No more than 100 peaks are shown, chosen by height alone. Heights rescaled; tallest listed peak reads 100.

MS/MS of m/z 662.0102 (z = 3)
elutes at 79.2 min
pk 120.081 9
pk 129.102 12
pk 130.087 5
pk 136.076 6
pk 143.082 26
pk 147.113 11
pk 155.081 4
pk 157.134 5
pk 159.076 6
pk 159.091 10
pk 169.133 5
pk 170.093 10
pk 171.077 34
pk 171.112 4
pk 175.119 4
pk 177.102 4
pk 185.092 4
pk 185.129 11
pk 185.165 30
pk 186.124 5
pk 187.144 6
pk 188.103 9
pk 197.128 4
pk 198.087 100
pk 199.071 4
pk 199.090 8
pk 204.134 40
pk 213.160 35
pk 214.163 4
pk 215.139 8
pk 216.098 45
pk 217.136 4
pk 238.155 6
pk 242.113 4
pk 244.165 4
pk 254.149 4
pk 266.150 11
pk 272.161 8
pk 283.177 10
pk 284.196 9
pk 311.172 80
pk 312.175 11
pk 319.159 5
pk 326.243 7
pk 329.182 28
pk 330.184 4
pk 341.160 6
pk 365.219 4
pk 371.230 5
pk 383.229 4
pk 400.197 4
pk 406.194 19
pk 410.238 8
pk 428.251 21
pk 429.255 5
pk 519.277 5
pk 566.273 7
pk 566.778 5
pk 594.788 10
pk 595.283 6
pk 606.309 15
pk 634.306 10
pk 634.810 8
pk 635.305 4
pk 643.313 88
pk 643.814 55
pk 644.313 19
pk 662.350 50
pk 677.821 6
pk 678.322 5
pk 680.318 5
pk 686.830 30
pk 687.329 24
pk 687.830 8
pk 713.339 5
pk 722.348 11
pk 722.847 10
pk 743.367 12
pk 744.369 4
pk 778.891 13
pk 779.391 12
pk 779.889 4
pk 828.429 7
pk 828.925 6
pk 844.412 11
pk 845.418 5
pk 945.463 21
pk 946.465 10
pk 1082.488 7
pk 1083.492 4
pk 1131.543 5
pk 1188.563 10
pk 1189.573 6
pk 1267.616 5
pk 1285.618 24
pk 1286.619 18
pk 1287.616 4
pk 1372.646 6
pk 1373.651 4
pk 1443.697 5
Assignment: (cam)-GTIVLASPGWTTHSISDGK (confidence 0.70)
Neutral mass: 1983.009 Da
Ion assignments: 147.113 y1; 204.134 y2; 319.159 y3; 406.194 y4; 519.277 y5; 606.309 y6; 743.367 y7; 844.412 y8; 945.463 y9; 1131.543 y10; 566.273 y10(2+); 1188.563 y11; 594.788 y11(2+); 1285.618 y12; 643.313 y12(2+); 1372.646 y13; 686.830 y13(2+); 1443.697 y14; 722.348 y14(2+); 778.891 y15(2+); 828.429 y16(2+); 216.098 b2; 329.182 b3; 428.251 b4; 129.102 y1-H2O; 130.087 y1-NH3; 186.124 y2-H2O; 1267.616 y12-H2O; 634.306 y12-H2O(2+); 677.821 y13-H2O(2+); 713.339 y14-H2O(2+); 198.087 b2-H2O; 311.172 b3-H2O; 410.238 b4-H2O; 188.103 a2; 155.081 internal PG; 157.134 internal LA-CO; 159.076 internal AS; 185.092 internal SP; 185.129 internal LA; 185.165 internal IV-CO; 187.144 internal TI-CO; 197.128 internal TI-H2O; 213.160 internal IV; 215.139 internal TI; 242.113 internal SPG; 254.149 internal LAS-H2O; 272.161 internal LAS; 284.196 internal VLA; 326.243 internal IVL; 341.160 internal PGW; 371.230 internal VLAS; 680.318 internal PGWTTH; 159.091 imm W; 199.090 b2-H2O isotope; 214.163 internal IV isotope; 312.175 b3-H2O isotope; 330.184 b3 isotope; 429.255 b4 isotope; 566.778 y10(2+) isotope; 634.810 y12-H2O(2+) isotope; 643.814 y12(2+) isotope; 644.313 y12(2+) 2nd isotope; 678.322 y13-H2O(2+) isotope; 687.329 y13(2+) isotope; 687.830 y13(2+) 2nd isotope; 722.847 y14(2+) isotope; 744.369 y7 isotope; 779.391 y15(2+) isotope; 779.889 y15(2+) 2nd isotope; 828.925 y16(2+) isotope; 845.418 y8 isotope; 946.465 y9 isotope; 1189.573 y11 isotope; 1286.619 y12 isotope; 1287.616 y12 2nd isotope; 1373.651 y13 isotope

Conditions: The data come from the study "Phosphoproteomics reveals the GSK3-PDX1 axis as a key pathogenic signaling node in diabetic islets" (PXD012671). Species in the dataset: Homo sapiens and Mus musculus. Sample details: material: pancreatic islets. The proteins had been digested by trypsin. These are HCD spectra acquired on Q Exactive.